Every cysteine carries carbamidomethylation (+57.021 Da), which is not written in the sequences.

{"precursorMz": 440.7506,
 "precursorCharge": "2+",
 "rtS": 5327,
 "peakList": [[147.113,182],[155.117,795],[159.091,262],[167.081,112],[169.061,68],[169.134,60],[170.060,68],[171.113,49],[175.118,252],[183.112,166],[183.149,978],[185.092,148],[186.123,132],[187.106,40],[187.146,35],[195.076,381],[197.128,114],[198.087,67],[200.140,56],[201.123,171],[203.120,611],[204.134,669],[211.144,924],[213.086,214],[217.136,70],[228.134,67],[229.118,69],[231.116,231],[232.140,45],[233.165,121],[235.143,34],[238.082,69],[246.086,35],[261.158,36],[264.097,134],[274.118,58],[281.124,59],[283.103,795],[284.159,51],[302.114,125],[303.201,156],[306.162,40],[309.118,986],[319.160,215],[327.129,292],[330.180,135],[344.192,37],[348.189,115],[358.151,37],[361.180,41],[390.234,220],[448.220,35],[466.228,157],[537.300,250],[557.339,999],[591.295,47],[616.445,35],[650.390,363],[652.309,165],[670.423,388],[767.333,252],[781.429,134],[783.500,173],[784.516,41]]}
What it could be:
1) VMIFSVGK (prob. 99%)
Modified residues: none
Molecular formula: C41H69N9O10S
Monoisotopic mass: 879.4888 Da
Precursor mass error: -2.5 ppm
Backbone bonds with an ion: 7 of 7
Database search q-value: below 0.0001
Protein's organism: Homo sapiens
Precursor neutral mass: 879.487 Da
Order taken from the database: none
Peak labels: y(1) at 147.113 | y(2)-H2O at 186.123 | y(2)-NH3 at 187.106 | a(2) at 203.120 | y(2) at 204.134 | b(2) at 231.116 | y(3) at 303.201 | int. IFS-H2O at 330.180 | int. IFS at 348.189 | y(4) at 390.234 | y(5) at 537.300 | y(6) at 650.390 | y(7) at 781.429

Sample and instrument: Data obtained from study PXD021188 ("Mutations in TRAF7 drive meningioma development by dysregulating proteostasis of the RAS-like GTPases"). Organism(s): Homo sapiens. The study asks how loss of the E3 ubiquitin ligase TRAF7, mutated in meningioma, rewires the proteome of primary meningeal cells. These shotgun proteome runs likely compare TRAF7 knockdown (shTRAF7) with GFP control knockdown (shGFP), in triplicate. Experimental condition: material: primary meningeal cells; extract: tryptic digest, total proteome. The proteins had been digested by trypsin. Analysis was carried out on Q Exactive HF.